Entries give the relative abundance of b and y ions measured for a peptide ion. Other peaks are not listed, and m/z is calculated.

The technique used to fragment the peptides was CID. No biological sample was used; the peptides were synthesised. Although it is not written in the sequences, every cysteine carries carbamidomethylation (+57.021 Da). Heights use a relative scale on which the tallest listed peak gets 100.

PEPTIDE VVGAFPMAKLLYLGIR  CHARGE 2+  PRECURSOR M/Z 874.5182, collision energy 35
327.203 [2.0] b4
345.224 [2.0] y3
458.309 [3.0] y4
474.271 [4.0] b5
621.372 [9.0] y5
637.886 [32.0] y11^2
702.364 [3.0] b7
711.421 [25.0] y12^2
734.456 [10.0] y6
746.939 [4.0] y13^2
773.401 [3.0] b8
775.450 [40.0] y14^2
824.984 [8.0] y15^2
847.540 [18.0] y7
975.635 [12.0] y8
1014.581 [4.0] b10
1046.672 [9.0] y9
1127.665 [4.0] b11
1177.713 [7.0] y10
1274.765 [100.0] y11
1290.728 [2.0] b12
1403.812 [2.0] b13
1421.834 [12.0] y12
1549.892 [5.0] y14
1573.917 [2.0] b15

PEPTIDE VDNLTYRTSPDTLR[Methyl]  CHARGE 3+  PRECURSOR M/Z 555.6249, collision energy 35
189.135 [3.0] y1
215.103 [9.0] b2
302.219 [6.0] y2
308.177 [22.0] y5^2
329.146 [10.0] b3
351.693 [3.0] y6^2
402.217 [1.0] y7^2
403.266 [5.0] y3
431.725 [4.0] b7^2
442.230 [9.0] b4
480.267 [9.0] y8^2
482.248 [6.0] b8^2
518.293 [18.0] y4
525.764 [18.0] b9^2
543.277 [6.0] b5
561.799 [10.0] y9^2
574.291 [2.0] b10^2
612.323 [100.0] y10^2
615.346 [57.0] y5
668.865 [23.0] y11^2
682.328 [2.0] b12^2
702.378 [7.0] y6
725.886 [86.0] y12^2
738.870 [1.0] b13^2
783.400 [33.0] y13^2
803.426 [4.0] y7
1050.521 [4.0] b9

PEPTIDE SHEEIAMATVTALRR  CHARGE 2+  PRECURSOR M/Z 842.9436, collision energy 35
331.220 [2.0] y2
354.141 [25.0] b3
444.304 [2.0] y3
483.183 [49.0] b4
485.719 [1.0] b9^2
509.795 [7.0] y9^2
515.341 [5.0] y4
535.253 [1.0] b10^2
545.313 [5.0] y10^2
596.267 [36.0] b5
601.856 [53.0] y11^2
616.389 [10.0] y5
621.295 [3.0] b12^2
666.377 [100.0] y12^2
667.305 [60.0] b6
677.837 [2.0] b13^2
715.457 [9.0] y6
730.898 [51.0] y13^2
755.888 [12.0] b14^2
798.345 [44.0] b7
799.428 [73.0] y14^2
816.505 [42.0] y7
869.382 [28.0] b8
887.542 [18.0] y8
970.430 [12.0] b9
1018.583 [16.0] y9
1069.498 [8.0] b10
1089.620 [25.0] y10
1170.546 [6.0] b11
1202.704 [13.0] y11
1241.583 [3.0] b12
1331.746 [7.0] y12
1354.667 [8.0] b13
1460.789 [4.0] y13
1510.768 [64.0] b14

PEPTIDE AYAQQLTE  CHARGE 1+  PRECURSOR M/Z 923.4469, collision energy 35
306.145 [2.0] b3
434.203 [5.0] b4
490.251 [15.0] y4
562.262 [27.0] b5
618.309 [10.0] y5
675.346 [100.0] b6
689.346 [14.0] y6
776.394 [73.0] b7

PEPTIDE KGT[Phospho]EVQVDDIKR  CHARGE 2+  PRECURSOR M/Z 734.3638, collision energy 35
303.214 [13.0] y2
362.157 [3.0] b6^2
367.138 [15.0] b3
373.214 [5.0] y6^2
411.691 [1.0] b7^2
416.298 [69.0] y3
437.243 [4.0] y7^2
469.205 [7.0] b8^2
486.777 [8.0] y8^2
496.180 [12.0] b4
526.718 [2.0] b9^2
531.325 [100.0] y4
551.299 [5.0] y9^2
583.260 [5.0] b10^2
595.249 [26.0] b5
641.806 [10.0] y10^2
646.352 [50.0] y5
647.308 [13.0] b11^2
670.316 [54.0] y11^2
723.307 [20.0] b6
745.420 [41.0] y6
822.376 [20.0] b7
873.479 [59.0] y7
937.403 [53.0] b8
972.547 [54.0] y8
1052.430 [48.0] b9
1101.590 [48.0] y9
1165.514 [6.0] b10
1293.609 [25.0] b11
1339.625 [3.0] y11

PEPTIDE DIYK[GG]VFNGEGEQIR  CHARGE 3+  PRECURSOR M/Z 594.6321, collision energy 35
229.118 [15.0] b2
288.203 [1.0] y2
301.666 [1.0] y5^2
392.182 [4.0] b3
394.698 [2.0] y7^2
416.262 [5.0] y3
451.720 [6.0] y8^2
497.753 [3.0] b7^2
525.254 [19.0] y9^2
526.264 [2.0] b8^2
545.304 [7.0] y4
574.788 [16.0] y10^2
602.326 [12.0] y5
619.296 [3.0] b10^2
634.320 [6.0] b4
683.817 [4.0] b11^2
695.857 [16.0] y11^2
731.368 [2.0] y6
733.388 [8.0] b5
747.847 [1.0] b12^2
777.389 [100.0] y12^2
788.390 [4.0] y7
804.389 [3.0] b13^2
880.456 [3.0] b6

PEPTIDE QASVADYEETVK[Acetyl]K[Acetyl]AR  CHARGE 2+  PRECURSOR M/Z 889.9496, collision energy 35
287.135 [1.0] b3
386.203 [4.0] b4
416.262 [47.0] y3
457.241 [4.0] b5
458.267 [4.0] y7^2
522.788 [4.0] y8^2
572.267 [11.0] b6
586.367 [100.0] y4
604.320 [5.0] y9^2
661.833 [8.0] y10^2
682.322 [6.0] b12^2
685.436 [36.0] y5
697.352 [7.0] y11^2
735.331 [13.0] b7
767.375 [6.0] b13^2
786.483 [52.0] y6
790.402 [19.0] y13^2
802.894 [8.0] b14^2
825.920 [24.0] y14^2
864.373 [12.0] b8
915.526 [50.0] y7
993.416 [6.0] b9
1044.568 [60.0] y8
1094.464 [7.0] b10
1193.532 [15.0] b11
1207.632 [58.0] y9
1322.659 [50.0] y10
1363.638 [15.0] b12
1393.696 [49.0] y11
1492.764 [8.0] y12
1533.743 [7.0] b13
1579.796 [12.0] y13
1604.780 [19.0] b14

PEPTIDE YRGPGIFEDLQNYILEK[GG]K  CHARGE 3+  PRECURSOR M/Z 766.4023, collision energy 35
320.172 [6.0] b2
372.734 [2.0] y5^2
377.193 [1.0] b3
389.251 [32.0] y2
396.214 [2.0] b7^2
454.266 [2.0] y6^2
460.735 [2.0] b8^2
474.246 [2.0] b4
511.287 [4.0] y7^2
518.293 [46.0] y3
531.267 [4.0] b5
574.790 [15.0] b10^2
575.317 [9.0] y8^2
631.377 [100.0] y4
638.820 [19.0] b11^2
644.352 [29.0] b6
689.372 [8.0] y10^2
695.841 [21.0] b12^2
744.461 [89.0] y5
753.894 [6.0] y11^2
777.373 [15.0] b13^2
791.420 [14.0] b7
827.428 [12.0] y12^2
833.915 [35.0] b14^2
883.970 [2.0] y13^2
890.457 [11.0] b15^2
907.525 [41.0] y6
920.462 [16.0] b8
954.978 [10.0] b16^2
961.007 [3.0] y15^2
989.518 [8.0] y16^2
1021.568 [58.0] y7
1035.489 [32.0] b9
1067.568 [7.0] y17^2
1076.047 [14.0] b17^2
1148.573 [18.0] b10
1149.626 [26.0] y8
1262.710 [2.0] y9
1276.632 [10.0] b11
1377.737 [2.0] y10
1390.675 [3.0] b12
1553.738 [1.0] b13
1666.822 [1.0] b14